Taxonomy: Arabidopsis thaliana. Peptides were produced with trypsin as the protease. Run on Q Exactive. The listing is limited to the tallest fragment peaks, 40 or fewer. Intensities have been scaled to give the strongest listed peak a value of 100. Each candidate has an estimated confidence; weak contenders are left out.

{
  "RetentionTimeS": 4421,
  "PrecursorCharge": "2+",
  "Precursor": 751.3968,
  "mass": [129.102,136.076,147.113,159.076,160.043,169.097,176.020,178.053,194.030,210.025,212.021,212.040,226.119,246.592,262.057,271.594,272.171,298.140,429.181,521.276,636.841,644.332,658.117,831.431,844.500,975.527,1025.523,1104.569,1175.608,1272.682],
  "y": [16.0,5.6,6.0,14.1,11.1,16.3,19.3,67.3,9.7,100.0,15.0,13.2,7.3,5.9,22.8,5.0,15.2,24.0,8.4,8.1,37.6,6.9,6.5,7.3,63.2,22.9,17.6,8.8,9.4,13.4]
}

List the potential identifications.
TGAPAEMPYALKPR
Estimated probability: 99%
Also possible: none

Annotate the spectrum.
272.17 (y2), 844.50 (y7), 975.53 (y8), 1104.57 (y9), 1175.61 (y10), 1272.68 (y11), 636.84 (y11(2+)), 159.08 (b2), 226.12 (internal GAP), 298.14 (internal PAE), 429.18 (internal PAEM), 136.08 (Y immonium)

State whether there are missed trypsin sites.
It has none.

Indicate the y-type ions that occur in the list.
y2, y7, y8, y9, y10 and y11.

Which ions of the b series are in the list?
b2.

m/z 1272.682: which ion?
At m/z 1272.682: y11, corresponding to the last 11 residues (PAEMPYALKPR), charge 1+.